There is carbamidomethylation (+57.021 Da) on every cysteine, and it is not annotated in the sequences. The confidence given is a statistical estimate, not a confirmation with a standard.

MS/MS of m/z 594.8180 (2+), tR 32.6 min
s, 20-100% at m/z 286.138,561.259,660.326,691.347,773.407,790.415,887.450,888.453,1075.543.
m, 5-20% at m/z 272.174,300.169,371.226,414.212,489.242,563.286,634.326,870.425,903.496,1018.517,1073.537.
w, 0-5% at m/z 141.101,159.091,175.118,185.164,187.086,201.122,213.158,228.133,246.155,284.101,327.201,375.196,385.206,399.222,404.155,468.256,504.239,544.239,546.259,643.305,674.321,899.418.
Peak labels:
mz,ion
159.091,immonium W
175.118,y1
185.164,internal IV-CO
213.158,internal IV
228.133,internal VGA
286.138,b3
371.226,a4
385.206,internal GDIV
399.222,b4
404.155,internal GAGW[+31.9898]
489.242,y3-NH3
546.259,y4-NH3
563.286,y4
634.326,y5
674.321,y6-NH3
691.347,y6
790.415,y7
903.496,y8
1018.517,y9
1075.543,y10
Possible peptides:
  IGDIVGAGW[+31.9898]IR - very likely, 85%
Modified residues: dioxidation on W9; Molecular formula: C53H85N15O16; Theoretical neutral mass: 1187.6299 Da; Backbone bonds with an ion: 8 of 10; From protein: Enoyl reductase (ER) domain-containing protein (PPAR00522_LOCUS15430, A0A7S0VAU5); Observed mass: 1187.621 Da

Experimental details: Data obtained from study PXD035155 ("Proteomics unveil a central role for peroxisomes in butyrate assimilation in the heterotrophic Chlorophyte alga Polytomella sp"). Organism: Polytomella sp. SAG 198.80. Sample details: strain: SAG 198.80; material: cells; medium: HAP medium with acetate (1 gC/L); time: exponential growth phase. Enzyme used for proteolysis: trypsin. Measured on Q Exactive HF.